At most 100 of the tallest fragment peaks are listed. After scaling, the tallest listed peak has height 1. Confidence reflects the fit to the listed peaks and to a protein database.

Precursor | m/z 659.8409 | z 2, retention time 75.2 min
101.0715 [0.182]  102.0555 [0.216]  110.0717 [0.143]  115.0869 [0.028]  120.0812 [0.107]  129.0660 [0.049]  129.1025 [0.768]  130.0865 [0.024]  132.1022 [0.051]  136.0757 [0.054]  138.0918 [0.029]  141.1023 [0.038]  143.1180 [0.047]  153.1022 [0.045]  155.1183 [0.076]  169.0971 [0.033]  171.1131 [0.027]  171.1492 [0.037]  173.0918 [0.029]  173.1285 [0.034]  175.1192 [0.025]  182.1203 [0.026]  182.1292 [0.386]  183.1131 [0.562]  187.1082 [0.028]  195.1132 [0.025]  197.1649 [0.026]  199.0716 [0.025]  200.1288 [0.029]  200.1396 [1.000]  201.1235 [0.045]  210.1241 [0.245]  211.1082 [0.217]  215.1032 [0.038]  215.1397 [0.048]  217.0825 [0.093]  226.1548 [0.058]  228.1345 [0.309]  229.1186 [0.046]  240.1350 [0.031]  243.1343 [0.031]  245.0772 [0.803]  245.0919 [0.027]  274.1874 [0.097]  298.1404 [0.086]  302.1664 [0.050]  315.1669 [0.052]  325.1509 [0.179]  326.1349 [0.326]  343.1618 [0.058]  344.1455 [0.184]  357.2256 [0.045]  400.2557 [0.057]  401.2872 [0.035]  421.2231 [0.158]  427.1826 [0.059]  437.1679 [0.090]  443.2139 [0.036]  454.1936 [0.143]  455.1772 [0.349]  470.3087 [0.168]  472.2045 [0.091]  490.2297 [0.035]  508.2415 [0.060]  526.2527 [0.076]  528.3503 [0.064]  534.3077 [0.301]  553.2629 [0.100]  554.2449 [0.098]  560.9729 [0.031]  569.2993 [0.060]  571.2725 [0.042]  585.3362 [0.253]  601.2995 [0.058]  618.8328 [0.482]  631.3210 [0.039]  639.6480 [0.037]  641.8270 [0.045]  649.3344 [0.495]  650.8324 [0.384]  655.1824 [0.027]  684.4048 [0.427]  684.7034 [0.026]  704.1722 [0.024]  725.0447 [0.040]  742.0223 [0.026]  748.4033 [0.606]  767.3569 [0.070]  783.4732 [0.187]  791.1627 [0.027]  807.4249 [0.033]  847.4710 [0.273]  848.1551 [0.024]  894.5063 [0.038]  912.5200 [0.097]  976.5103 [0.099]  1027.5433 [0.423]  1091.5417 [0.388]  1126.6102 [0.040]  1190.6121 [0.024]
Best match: QVDEVVDIM[+15.9949]RV
Conf.: very strong
Formula: C55H95N15O20S
Monoisotopic mass: 1317.6599 Da
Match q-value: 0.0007
Neutral mass: 1317.667 Da
Stretches of unproven order: none
Annotation: {"274.1874": "y2", "421.2231": "y3", "534.3077": "y4", "649.3344": "y5", "748.4033": "y6", "847.4710": "y7", "976.5103": "y8", "1091.5417": "y9", "1190.6121": "y10", "228.1345": "b2", "343.1618": "b3", "472.2045": "b4", "571.2725": "b5", "601.2995": "b10 2+", "357.2256": "y3-CH4SO", "470.3087": "y4-CH4SO", "585.3362": "y5-CH4SO", "631.3210": "y5-H2O", "684.4048": "y6-CH4SO", "783.4732": "y7-CH4SO", "912.5200": "y8-CH4SO", "1027.5433": "y9-CH4SO", "1126.6102": "y10-CH4SO", "210.1241": "b2-H2O", "211.1082": "b2-NH3", "325.1509": "b3-H2O", "326.1349": "b3-NH3", "454.1936": "b4-H2O", "455.1772": "b4-NH3", "553.2629": "b5-H2O", "554.2449": "b5-NH3", "767.3569": "b7-H2O", "101.0715": "a1", "200.1396": "a2", "315.1669": "a3", "650.8324": "prec-H2O 2+", "187.1082": "int(VD-CO)", "201.1235": "int(EV-CO)", "215.1032": "int(VD)", "217.0825": "int(DE-CO)", "229.1186": "int(EV)", "245.0772": "int(DE)", "344.1455": "int(VDE)", "443.2139": "int(VDEV)", "102.0555": "imm E"}

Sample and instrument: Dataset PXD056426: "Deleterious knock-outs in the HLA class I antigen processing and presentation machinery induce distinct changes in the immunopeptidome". The sample comes from Homo sapiens. Sample details: strain: HAP1; material: cultured cells; extract: HLA class I immunopeptides (W6/32 immunoprecipitation). Undigested sample; no protease applied. Fragmentation was carried out by HCD, with Q Exactive HF as the instrument.